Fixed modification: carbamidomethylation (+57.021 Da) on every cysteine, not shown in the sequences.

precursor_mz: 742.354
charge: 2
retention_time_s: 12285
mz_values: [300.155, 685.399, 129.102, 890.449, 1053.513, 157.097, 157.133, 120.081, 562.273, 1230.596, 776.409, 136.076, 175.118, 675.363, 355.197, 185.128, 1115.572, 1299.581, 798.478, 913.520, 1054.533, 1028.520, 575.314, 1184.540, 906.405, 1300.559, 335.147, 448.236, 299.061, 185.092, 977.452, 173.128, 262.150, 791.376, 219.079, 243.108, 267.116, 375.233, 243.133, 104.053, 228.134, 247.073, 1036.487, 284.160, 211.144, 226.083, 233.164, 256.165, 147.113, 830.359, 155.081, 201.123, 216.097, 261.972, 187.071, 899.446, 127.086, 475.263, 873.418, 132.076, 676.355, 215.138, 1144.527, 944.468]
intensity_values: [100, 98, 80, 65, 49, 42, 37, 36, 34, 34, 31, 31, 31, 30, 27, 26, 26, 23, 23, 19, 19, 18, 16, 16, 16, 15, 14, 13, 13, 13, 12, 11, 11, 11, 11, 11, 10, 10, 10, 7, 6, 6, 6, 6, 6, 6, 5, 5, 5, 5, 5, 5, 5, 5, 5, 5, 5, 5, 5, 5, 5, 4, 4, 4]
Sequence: LADMYNTLNLCR
Probability: 99%
Could also be: none
PTMs: only the fixed ones
Elemental formula: C62H102N18O20S2
Theoretical neutral mass: 1482.6959 Da
Explained intensity: 45%
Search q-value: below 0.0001
Annotated peaks: 300.155 (b3) | 890.449 (y7) | 1053.513 (y8) | 157.133 (a2) | 562.273 (y4) | 776.409 (y6) | 136.076 (Imm-Y) | 175.118 (y1) | 675.363 (y5) | 185.128 (b2) | 1299.581 (y10) | 1184.540 (y9) | 335.147 (y2) | 448.236 (y3) | 219.079 (internal-DM-CO) | 104.053 (Imm-M) | 228.134 (internal-LN) | 247.073 (internal-DM) | 1036.487 (b9) | 216.097 (internal-NT) | 187.071 (internal-AD) | 873.418 (y7-NH3) | 215.138 (internal-TL)

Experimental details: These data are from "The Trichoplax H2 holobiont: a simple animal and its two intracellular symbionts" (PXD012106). The sample comes from Trichoplax sp. H2. Experimental condition: material: whole animals. Peptides were produced with trypsin as the protease. Peptides were fragmented with HCD and the spectra were recorded on Q Exactive.